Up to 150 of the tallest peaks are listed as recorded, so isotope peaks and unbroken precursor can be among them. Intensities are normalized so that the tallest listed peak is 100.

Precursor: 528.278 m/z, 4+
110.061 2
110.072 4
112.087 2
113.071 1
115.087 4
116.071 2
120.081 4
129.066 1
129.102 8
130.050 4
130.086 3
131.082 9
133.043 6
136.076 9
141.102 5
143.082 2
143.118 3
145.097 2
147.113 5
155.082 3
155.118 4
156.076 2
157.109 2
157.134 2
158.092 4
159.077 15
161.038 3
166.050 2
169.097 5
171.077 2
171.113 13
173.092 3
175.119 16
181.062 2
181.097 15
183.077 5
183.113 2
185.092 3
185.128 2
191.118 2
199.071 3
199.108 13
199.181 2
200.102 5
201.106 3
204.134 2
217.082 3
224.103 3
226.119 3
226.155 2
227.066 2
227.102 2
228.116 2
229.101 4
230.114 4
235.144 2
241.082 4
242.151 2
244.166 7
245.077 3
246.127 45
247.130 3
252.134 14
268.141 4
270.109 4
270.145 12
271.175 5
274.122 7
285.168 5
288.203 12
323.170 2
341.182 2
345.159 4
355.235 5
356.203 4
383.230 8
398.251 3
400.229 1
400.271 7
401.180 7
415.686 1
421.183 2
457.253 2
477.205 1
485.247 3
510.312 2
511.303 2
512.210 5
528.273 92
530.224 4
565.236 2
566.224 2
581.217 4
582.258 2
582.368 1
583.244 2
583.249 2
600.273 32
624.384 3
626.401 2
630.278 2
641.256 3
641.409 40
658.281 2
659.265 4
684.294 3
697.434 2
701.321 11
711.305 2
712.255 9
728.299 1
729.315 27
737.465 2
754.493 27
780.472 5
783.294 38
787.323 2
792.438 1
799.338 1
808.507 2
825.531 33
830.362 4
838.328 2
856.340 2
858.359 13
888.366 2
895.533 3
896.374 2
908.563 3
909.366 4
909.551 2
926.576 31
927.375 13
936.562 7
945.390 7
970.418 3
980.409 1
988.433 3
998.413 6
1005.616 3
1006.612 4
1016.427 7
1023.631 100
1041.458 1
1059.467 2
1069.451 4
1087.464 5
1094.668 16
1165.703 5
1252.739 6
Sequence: AQREDEESAAPTALLQRPK [0.99]
Elemental formula: C88H148N28O32
Calculated monoisotopic mass: 2109.0814 Da
Intensity explained: 70%
Bonds covered: 16 of 18
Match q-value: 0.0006
Measured neutral mass: 2109.083 Da
Order not fixed by the main ion series: A1-Q2, L15-Q16
Peak annotations:
1023.631 → y9
528.273 → parent^4
641.409 → y5
825.531 → y7
600.273 → b5
926.576 → y8
754.493 → y6
729.315 → b6
1094.668 → y10
181.097 → internal-PT-H2O
159.077 → internal-SA
252.134 → internal-APT-H2O
171.113 → internal-PT-CO
199.108 → internal-PT
927.375 → b8-H2O
858.359 → b7
270.145 → internal-APT
701.321 → a6
131.082 → internal-SA-CO
383.230 → internal-PTAL
129.102 → y1-H2O
244.166 → y2
945.390 → b8
1016.427 → b9
400.271 → y3
401.180 → internal-RED
998.413 → b9-H2O
1252.739 → y12
285.168 → internal-QR
147.113 → y1
183.077 → b2-NH3
141.102 → internal-AP-CO
200.102 → b2
1087.464 → b10
355.235 → internal-LLQ
1165.703 → y11
169.097 → internal-AP
830.362 → a7
530.224 → internal-REDE
1006.612 → y9-NH3
1069.451 → b10-H2O
115.087 → internal-AA-CO
356.203 → b3
230.114 → internal-SAA
398.251 → internal-LQR
199.071 → internal-ES-H2O
217.082 → internal-ES
908.563 → y8-H2O
173.092 → internal-TA
245.077 → internal-ED
624.384 → y5-NH3
130.086 → y1-NH3
1005.616 → y9-H2O
485.247 → b4
988.433 → a9
155.082 → internal-TA-H2O
143.082 → internal-AA
112.087 → imm. R-NH3
226.155 → y2-H2O
1059.467 → a10
157.134 → internal-AL-CO
582.258 → b5-H2O
457.253 → a4
711.305 → b6-H2O
242.151 → internal-LQ
737.465 → y6-NH3
510.312 → y4-H2O
341.182 → internal-AAPT
808.507 → y7-NH3
909.551 → y8-NH3
185.128 → internal-AL
511.303 → y4-NH3
145.097 → internal-TA-CO
583.249 → b5-NH3
227.066 → internal-ED-H2O

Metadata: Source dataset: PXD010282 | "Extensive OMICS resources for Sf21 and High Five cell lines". The study covers Spodoptera frugiperda and Trichoplusia ni. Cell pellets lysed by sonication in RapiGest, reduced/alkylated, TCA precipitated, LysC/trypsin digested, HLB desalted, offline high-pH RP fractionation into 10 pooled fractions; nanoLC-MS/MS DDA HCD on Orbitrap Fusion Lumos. Conditions of this sample: strain: Sf21; material: cells; extract: tryptic peptides, high pH reversed-phase prefractionated; method: MaxQuant Andromeda peak list, HCD FTMS. Proteins were cut into peptides with trypsin. Processing: isotope clusters collapsed and converted to charge 1; other peaks left as measured.